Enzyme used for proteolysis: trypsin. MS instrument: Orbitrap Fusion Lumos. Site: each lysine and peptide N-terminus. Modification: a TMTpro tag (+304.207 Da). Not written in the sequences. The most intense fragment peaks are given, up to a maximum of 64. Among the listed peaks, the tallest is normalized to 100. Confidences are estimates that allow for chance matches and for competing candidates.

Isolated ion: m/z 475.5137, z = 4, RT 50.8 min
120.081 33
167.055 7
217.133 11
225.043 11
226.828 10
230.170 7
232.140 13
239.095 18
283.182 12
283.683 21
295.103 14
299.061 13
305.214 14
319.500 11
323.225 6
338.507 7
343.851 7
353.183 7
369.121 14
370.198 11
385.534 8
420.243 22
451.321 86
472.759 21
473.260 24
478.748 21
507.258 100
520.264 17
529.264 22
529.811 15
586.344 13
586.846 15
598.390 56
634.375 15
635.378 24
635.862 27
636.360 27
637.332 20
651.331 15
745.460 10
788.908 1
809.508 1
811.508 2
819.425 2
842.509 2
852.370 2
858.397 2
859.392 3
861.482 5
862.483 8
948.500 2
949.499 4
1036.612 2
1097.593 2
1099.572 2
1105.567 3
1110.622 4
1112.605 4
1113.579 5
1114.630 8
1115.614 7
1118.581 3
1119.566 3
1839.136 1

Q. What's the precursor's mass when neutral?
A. The m/z less the proton mass (1.00728), all multiplied by 4, is 1898.026 Da.

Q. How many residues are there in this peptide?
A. A total of 11 residues.

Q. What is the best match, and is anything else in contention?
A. {"DEGGRHTPFFK": "99%"}

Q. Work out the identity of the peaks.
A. imm(F) at 120.081; intact tag at 305.214; b6+++ at 319.500; b7+++ at 353.183; b8+++ at 385.534; b1+ at 420.243; y1+ at 451.321; b6++ at 478.748; b7-H2O++ at 520.264; y2+ at 598.390; b9++ at 651.331; y3+ at 745.460; b5+ at 819.425; y4+ at 842.509

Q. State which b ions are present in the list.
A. b1, b5, b6, b7, b8 and b9.

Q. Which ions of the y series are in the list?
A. y1, y2, y3 and y4.

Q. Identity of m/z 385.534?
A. The peak at m/z 385.534 is assigned to b8+++, which represents the first 8 residues (DEGGRHTP), charge 3+.

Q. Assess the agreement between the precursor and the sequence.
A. Calculated m/z 475.5147 implies an error of -2.0 ppm.